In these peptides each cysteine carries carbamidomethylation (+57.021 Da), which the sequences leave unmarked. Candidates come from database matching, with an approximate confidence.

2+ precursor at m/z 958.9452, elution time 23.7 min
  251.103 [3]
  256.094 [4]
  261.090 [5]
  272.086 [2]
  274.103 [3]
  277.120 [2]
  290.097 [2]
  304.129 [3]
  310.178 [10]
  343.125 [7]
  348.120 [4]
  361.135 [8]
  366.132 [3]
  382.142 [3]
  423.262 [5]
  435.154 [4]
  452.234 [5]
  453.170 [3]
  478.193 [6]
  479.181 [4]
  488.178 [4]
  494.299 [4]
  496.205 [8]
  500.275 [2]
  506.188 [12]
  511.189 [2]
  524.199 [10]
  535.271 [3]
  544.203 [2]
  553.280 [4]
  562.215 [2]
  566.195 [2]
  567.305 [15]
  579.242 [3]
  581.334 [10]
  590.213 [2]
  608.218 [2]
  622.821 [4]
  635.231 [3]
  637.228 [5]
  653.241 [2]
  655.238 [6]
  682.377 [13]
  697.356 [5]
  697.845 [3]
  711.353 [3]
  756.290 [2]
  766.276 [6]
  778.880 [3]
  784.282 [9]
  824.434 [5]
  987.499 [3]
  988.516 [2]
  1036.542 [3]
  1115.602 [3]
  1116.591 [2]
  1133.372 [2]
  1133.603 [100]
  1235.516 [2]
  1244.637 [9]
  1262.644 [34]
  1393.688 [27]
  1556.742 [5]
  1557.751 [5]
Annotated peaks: y2 310.178, y3 423.262, y4 494.299, y5 581.334, y6 682.377, y7 1036.542, y8 1133.603, y8(2+) 567.305, y9 1262.644, y10 1393.688, y11 1556.742, y11(2+) 778.880, b3 274.103, b4 361.135, b5 524.199, b6 655.238, b7 784.282, b9 1235.516, y8-18 1115.602, y9-18 1244.637, y9-18(2+) 622.821, b3-18 256.094, b4-18 343.125, b5-18 506.188, b6-18 637.228, b7-18 766.276, a5 496.205, a7 756.290, SY internal 251.103, ME internal 261.090, SDS-18 internal 272.086, SDS internal 290.097, DSY-18 internal 348.120, DSY internal 366.132, SYM internal 382.142, PK[+226.0776] internal 452.234, SYME internal 511.189, PK[+226.0776]T-18 internal 535.271, PK[+226.0776]T internal 553.280, PK[+226.0776]TSA internal 711.353, PK[+226.0776]TSAL internal 824.434, y11 13C 1557.751
Best hit: ASDSYMEPK[+226.0776]TSALYK
ID confidence: good, 90%
Also possible: nothing close
Calculated mass: 1915.8696 Da | Precursor mass error: +3.3 ppm | Share of listed intensity explained: 86% | Backbone bonds with an ion: 11 of 14 | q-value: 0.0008 | Order not fixed by the main ion series: A1-D3, Y14-K15

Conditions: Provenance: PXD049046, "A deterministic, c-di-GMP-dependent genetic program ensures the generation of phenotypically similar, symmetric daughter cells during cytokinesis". Sample organism: Myxococcus xanthus. Recorded for this sample: material: cells; treatment: biotin 100 µM and cephalexin 35 µg/ml; time: 4 h; medium: 1% CTT liquid medium; extract: streptavidin enrichment of biotinylated proteins, on-bead tryptic digest. Enzyme used for proteolysis: trypsin. Measured on Orbitrap Exploris 480 (HCD).